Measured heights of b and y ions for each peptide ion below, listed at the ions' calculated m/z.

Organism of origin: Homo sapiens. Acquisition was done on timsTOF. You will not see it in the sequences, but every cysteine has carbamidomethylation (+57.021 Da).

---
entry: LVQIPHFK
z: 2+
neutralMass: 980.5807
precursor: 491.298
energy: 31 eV
MZ: [294.181, 341.218, 431.240, 528.293, 551.355, 641.377, 769.436, 868.504]
rel: [39, 30, 54, 100, 20, 57, 50, 25]
annotation: ["y2", "b3", "y3", "y4", "b5", "y5", "y6", "y7"]

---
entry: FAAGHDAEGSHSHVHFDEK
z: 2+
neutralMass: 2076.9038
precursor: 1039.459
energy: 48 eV
MZ: [391.182, 484.230, 538.251, 599.257, 670.294, 675.310, 774.378, 856.358, 998.469, 1080.449, 1167.481, 1279.581, 1403.609]
rel: [99, 85, 47, 49, 100, 77, 85, 81, 25, 47, 97, 55, 64]
annotation: ["y3", "b5", "y4", "b6", "b7", "y5", "y6", "b9", "y8", "b11", "b12", "y11", "b14"]

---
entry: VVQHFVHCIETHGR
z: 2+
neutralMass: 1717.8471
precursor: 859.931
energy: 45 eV
MZ: [464.262, 611.330, 710.398, 712.374, 847.457, 872.404, 1007.488, 1009.463, 1108.532, 1255.600]
rel: [39, 54, 80, 18, 34, 56, 16, 16, 100, 33]
annotation: ["b4", "b5", "b6", "y6", "b7", "y7", "b8", "y8", "y9", "y10"]

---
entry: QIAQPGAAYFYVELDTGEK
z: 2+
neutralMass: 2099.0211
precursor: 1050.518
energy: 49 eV
MZ: [313.187, 441.246, 538.298, 549.251, 791.378, 890.447, 1659.790]
rel: [38, 35, 100, 13, 14, 46, 24]
annotation: ["b3", "b4", "b5", "y5", "y7", "y8", "y15"]